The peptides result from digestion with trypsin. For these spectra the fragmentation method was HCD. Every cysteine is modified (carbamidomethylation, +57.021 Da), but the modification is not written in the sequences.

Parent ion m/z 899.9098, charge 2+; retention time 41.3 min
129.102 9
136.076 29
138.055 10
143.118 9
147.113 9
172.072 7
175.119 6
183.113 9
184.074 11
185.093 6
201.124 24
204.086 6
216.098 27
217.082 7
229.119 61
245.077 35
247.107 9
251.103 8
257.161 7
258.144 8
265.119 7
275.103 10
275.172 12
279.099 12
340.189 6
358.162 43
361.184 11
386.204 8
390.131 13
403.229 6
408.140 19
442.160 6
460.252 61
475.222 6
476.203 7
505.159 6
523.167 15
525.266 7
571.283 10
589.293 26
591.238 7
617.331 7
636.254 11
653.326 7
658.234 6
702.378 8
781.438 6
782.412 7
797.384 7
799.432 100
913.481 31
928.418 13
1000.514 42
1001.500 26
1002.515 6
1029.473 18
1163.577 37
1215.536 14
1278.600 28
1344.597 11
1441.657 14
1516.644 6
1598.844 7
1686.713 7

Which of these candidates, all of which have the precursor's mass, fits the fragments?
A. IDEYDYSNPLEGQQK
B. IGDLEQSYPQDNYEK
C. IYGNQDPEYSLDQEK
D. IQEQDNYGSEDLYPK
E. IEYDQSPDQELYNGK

A
b and y ions that find a matching peak: 15 for A, 1 for B, 1 for C, 1 for D and 2 for E.

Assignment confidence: confident
Interpreted peaks:
  129.102 y1-H2O
  136.076 Y immonium
  147.113 y1
  201.124 a2
  217.082 DE-CO internal
  229.119 b2
  245.077 DE internal
  251.103 YS internal
  257.161 y2-H2O
  258.144 y2-NH3
  275.172 y2
  279.099 YD internal
  340.189 PLE internal
  358.162 b3
  386.204 y3-NH3
  390.131 DEY-H2O internal
  403.229 y3
  408.140 DEY internal
  442.160 YDY internal
  460.252 y4
  523.167 DEYD internal
  525.266 PLEGQ internal
  571.283 y5-H2O
  589.293 y5
  636.254 b5
  653.326 PLEGQQ internal
  702.378 y6
  782.412 y7-NH3
  799.432 y7
  913.481 y8
  1000.514 y9
  1163.577 y10
  1278.600 y11
  1441.657 y12